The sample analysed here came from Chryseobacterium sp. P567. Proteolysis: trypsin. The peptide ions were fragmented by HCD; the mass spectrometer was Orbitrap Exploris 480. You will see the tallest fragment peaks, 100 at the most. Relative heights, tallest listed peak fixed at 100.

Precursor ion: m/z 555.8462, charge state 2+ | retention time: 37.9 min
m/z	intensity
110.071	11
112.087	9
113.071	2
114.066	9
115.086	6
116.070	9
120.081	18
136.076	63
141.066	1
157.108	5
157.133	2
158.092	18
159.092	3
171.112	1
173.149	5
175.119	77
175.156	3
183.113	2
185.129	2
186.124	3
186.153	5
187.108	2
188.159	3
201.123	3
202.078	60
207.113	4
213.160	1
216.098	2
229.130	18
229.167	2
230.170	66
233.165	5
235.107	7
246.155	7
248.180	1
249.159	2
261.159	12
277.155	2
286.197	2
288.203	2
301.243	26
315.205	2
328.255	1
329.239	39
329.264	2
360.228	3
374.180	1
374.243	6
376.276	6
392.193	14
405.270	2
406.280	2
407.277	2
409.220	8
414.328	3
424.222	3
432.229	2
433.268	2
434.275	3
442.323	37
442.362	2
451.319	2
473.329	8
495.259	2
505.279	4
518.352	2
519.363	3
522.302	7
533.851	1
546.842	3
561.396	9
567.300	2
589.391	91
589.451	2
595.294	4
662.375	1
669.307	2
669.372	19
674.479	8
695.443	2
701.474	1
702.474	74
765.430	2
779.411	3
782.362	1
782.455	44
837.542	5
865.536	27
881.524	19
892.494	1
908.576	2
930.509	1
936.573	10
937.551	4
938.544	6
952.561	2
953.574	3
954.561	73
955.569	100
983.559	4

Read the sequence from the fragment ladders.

The neutral mass is 1109.678 Da for the 2+ precursor at m/z 555.8462.

The y series is read from the C-terminus and starts from water plus a proton (19.018):
y1 175.119: +156.101 = R
y2 246.155: +71.036 = A
y3 409.220: +163.065 = Y
y4 522.302: +113.082 = L/I
y5 669.372: +147.070 = F
y6 782.455: +113.083 = L/I
Between the last y ion and the whole peptide (MH+): 328.23 = V with the terminal +229.16

Reading from the N-terminal end, the b series starts at a proton (1.007):
b1 329.239: +328.232 = V with the terminal +229.16
b2 442.323: +113.084 = L/I
b3 589.391: +147.068 = F
b4 702.474: +113.083 = L/I
b5 865.536: +163.062 = Y
b6 936.573: +71.037 = A
(MH+ - H2O) less the final b ion: 156.10 = R

Peptide match (+229.16)-VLFIYAR; calc. mass 1109.680 Da. The steps do not tell L from I, so the letters chosen there are not shown by the ladders.

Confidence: very high, 99%
Matched peaks:
175.12,y1+
246.16,y2+
409.22,y3+
522.30,y4+
669.37,y5+
782.46,y6+
329.24,b1+
442.32,b2+
589.39,b3+
702.47,b4+
865.54,b5+
936.57,b6+
157.11,y1-H2O+
158.09,y1-NH3+
229.13,y2-NH3+
392.19,y3-NH3+
505.28,y4-NH3+
765.43,y6-NH3+
301.24,a1+
414.33,a2+
561.40,a3+
674.48,a4+
837.54,a5+
908.58,a6+
546.84,parent-H2O++
207.11,int. YA-CO
233.17,int. LF-CO
235.11,int. YA
249.16,int. IY-CO
261.16,int. LF
277.16,int. IY
374.24,int. LFI
424.22,int. FIY
495.26,int. FIYA
112.09,imm(R-NH3)
120.08,imm(F)
136.08,imm(Y)
230.17,intact tag